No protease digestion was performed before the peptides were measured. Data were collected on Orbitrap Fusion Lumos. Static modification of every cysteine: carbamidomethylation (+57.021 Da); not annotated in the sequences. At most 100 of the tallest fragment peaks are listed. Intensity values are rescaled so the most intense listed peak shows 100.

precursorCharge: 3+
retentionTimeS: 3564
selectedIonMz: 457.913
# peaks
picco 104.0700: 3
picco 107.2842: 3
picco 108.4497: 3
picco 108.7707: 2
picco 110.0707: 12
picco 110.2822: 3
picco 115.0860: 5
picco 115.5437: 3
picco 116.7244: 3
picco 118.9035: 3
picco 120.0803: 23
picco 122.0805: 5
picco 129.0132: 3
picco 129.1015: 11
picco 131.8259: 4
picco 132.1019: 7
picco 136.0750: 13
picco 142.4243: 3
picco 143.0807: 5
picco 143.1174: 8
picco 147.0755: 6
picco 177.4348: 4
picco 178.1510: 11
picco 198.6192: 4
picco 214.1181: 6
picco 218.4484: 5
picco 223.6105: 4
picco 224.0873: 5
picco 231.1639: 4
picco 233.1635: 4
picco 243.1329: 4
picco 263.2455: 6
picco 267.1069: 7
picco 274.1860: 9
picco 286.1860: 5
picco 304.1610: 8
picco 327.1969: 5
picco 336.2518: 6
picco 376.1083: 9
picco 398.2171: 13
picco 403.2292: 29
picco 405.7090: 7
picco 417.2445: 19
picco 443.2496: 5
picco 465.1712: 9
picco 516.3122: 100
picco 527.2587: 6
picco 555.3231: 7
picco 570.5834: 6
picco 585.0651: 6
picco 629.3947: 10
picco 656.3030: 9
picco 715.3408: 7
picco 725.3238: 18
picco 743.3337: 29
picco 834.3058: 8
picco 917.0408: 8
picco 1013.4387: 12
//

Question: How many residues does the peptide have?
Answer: It contains 11 residues.

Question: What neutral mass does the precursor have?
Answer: 1370.717 Da, calculated as (m/z − 1.00728) × 3.

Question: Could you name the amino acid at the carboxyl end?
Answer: V, valine.

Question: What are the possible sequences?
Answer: FLHEESILERV
Posterior probability: 99%

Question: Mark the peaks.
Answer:
y2: 274.1860
y3: 403.2292
y4: 516.3122
y5: 629.3947
b3: 398.2171
b4: 527.2587
b5: 656.3030
b6: 743.3337
b6-H2O: 725.3238
a2: 233.1635
a6: 715.3408
int LE: 243.1329
int HE: 267.1069
int ESIL: 443.2496
immonium H: 110.0707
immonium F: 120.0803

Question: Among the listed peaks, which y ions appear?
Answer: y2, y3, y4 and y5.

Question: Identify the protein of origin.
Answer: DNA mismatch repair protein Mlh1 (MLH1, P40692, Homo sapiens), residues 316 to 326.

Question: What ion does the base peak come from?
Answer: The ion y4 accounts for m/z 516.3122: the last 4 residues (LERV), charge 1+.

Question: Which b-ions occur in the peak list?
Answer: b3, b4, b5 and b6.